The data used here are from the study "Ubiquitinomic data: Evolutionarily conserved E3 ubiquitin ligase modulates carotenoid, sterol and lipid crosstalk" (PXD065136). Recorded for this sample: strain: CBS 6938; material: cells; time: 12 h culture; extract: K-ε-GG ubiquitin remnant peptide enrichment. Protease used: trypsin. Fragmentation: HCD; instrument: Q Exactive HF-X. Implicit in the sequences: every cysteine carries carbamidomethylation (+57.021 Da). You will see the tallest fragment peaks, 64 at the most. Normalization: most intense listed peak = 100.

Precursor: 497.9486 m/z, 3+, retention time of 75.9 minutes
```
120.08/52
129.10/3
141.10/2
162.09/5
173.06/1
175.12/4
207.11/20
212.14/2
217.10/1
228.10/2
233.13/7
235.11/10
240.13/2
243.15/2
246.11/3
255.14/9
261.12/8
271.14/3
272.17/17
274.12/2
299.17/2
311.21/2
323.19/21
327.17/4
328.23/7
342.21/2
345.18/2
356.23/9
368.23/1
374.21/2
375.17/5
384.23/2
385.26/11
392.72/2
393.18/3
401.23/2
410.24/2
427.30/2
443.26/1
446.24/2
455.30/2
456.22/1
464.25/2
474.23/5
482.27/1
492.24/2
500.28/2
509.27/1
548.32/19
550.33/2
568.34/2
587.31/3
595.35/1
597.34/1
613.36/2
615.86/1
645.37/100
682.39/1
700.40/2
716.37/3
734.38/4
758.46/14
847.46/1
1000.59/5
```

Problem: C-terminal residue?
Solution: Arginine, R.

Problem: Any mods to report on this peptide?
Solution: Yes. Modification(s): a diglycine remnant of ubiquitin on K6.

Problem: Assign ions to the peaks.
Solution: 175.12 y1 +R | 272.17 y2 +P | 385.26 y3 +I | 548.32 y4 +Y | 645.37 y5 +P | 323.19 y5 2+ | 758.46 y6 +L | 1000.59 y7 +K(gg) | 550.33 y8 2+ +V | 235.11 b2 +FS | 393.18 b4 +GT | 492.24 b5 +V | 734.38 b6 +K(gg) | 847.46 b7 +L | 255.14 y2-NH3 | 368.23 y3-NH3 | 217.10 b2-H2O | 274.12 b3-H2O | 375.17 b4-H2O | 474.23 b5-H2O | 716.37 b6-H2O | 464.25 b8-NH3 2+ | 207.11 a2 | 228.10 internal SGT-H2O | 233.13 internal PY-CO | 246.11 internal SGT | 261.12 internal PY | 328.23 internal K(gg)L-CO | 342.21 internal VK(gg) | 345.18 internal SGTV | 356.23 internal K(gg)L | 374.21 internal LPY | 443.26 internal TVK(gg) | 455.30 internal VK(gg)L | 500.28 internal GTVK(gg) | 120.08 imm F

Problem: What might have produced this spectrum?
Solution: FSGTVK(gg)LPYIPR
Posterior probability: 99%